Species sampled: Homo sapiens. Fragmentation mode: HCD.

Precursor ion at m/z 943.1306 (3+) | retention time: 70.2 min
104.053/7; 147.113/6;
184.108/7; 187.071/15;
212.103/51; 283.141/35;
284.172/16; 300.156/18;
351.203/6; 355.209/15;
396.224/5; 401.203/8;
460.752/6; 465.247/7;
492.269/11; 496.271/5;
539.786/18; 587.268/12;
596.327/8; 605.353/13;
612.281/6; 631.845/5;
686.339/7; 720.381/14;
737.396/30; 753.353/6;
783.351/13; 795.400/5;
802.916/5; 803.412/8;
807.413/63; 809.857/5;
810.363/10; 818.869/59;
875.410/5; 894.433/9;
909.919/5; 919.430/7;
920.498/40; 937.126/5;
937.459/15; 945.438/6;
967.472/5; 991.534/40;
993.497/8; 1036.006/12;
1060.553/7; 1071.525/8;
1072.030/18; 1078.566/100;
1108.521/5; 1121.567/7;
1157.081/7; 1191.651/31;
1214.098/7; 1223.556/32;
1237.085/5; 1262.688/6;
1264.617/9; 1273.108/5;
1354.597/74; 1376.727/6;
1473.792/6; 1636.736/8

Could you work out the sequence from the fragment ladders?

With m/z 943.1306 and charge 3+, the precursor has a neutral mass of 2826.370 Da.

Here is the y series, read from the C-terminus and starting from water plus a proton (19.018):
y1 147.113: +128.095 = K
y2 284.172: +137.059 = H
y3 355.209: +71.037 = A
y4 492.269: +137.060 = H
y5 605.353: +113.084 = L/I
y6 720.381: +115.028 = D
y7 807.413: +87.032 = S
y8 920.498: +113.085 = L/I
y9 991.534: +71.036 = A
y10 1078.566: +87.032 = S
y11 1191.651: +113.085 = L/I
y12 1262.688: +71.037 = A
y13 1376.727: +114.039 = N
y14 1473.792: +97.065 = P
Remaining mass between the last y ion and MH+: 1353.59 = a gap of unknown composition

From the N-terminus, the b series, with one proton (1.007) as its origin:
b(n) 187.071: +186.064 = possibly W, or A + D, or E + G (order not shown)
b(n) 300.156: +113.085 = L/I
b(n) 401.203: +101.047 = T
b(n) 587.268: +186.065 = possibly W, or A + D, or E + G (order not shown)
b(n) 686.339: +99.071 = V
b(n) 894.433: +208.094 = possibly A + H (order not shown)
b(n) 993.497: +99.064 = V
b(n) 1108.521: +115.024 = D
b(n) 1223.556: +115.035 = D
b(n) 1354.597: +131.041 = M
b(n) 1636.736: +282.139 = a gap of unknown composition

Reading, N- to C-terminus: (186.064 Da)LT(186.065 Da)V(208.094 Da)VDDMPNALSALSDLHAHK (unresolved stretches are given as masses). Any L could be I.

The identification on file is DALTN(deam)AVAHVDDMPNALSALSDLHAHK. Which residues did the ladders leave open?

186.064 = DA (calculated 186.064)
186.065 = N(deam)A (calculated 186.064)
208.094 = AH (calculated 208.096)
Total: 2826.361 Da calculated, 2826.370 Da from the precursor.

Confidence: near certain
Fragment matches: {"147.113": "y1", "284.172": "y2", "355.209": "y3", "492.269": "y4", "605.353": "y5", "720.381": "y6", "807.413": "y7", "920.498": "y8", "460.752": "y8^2+", "991.534": "y9", "496.271": "y9^2+", "1078.566": "y10", "539.786": "y10^2+", "1191.651": "y11", "596.327": "y11^2+", "1262.688": "y12", "631.845": "y12^2+", "1376.727": "y13", "1473.792": "y14", "737.396": "y14^2+", "802.916": "y15^2+", "967.472": "y18^2+", "1036.006": "y19^2+", "1071.525": "y20^2+", "1214.098": "y23^2+", "1264.617": "y24^2+", "187.071": "b2", "300.156": "b3", "401.203": "b4", "587.268": "b6", "686.339": "b7", "894.433": "b9", "993.497": "b10", "1108.521": "b11", "1223.556": "b12", "612.281": "b12^2+", "1354.597": "b13", "783.351": "b15^2+", "1636.736": "b16", "818.869": "b16^2+", "875.410": "b17^2+", "1237.085": "b24^2+", "1060.553": "y10-H2O", "809.857": "b16-H2O^2+", "810.363": "b16-NH3^2+", "909.919": "b18-H2O^2+", "945.438": "b19-H2O^2+", "937.126": "prec-H2O^3+", "937.459": "prec-NH3^3+", "184.108": "int(PN-CO)", "212.103": "int(PN)", "283.141": "int(PNA)", "396.224": "int(PNAL)", "104.053": "Imm-M", "803.412": "y15^2+ isotope", "1072.030": "y20^2+ isotope"}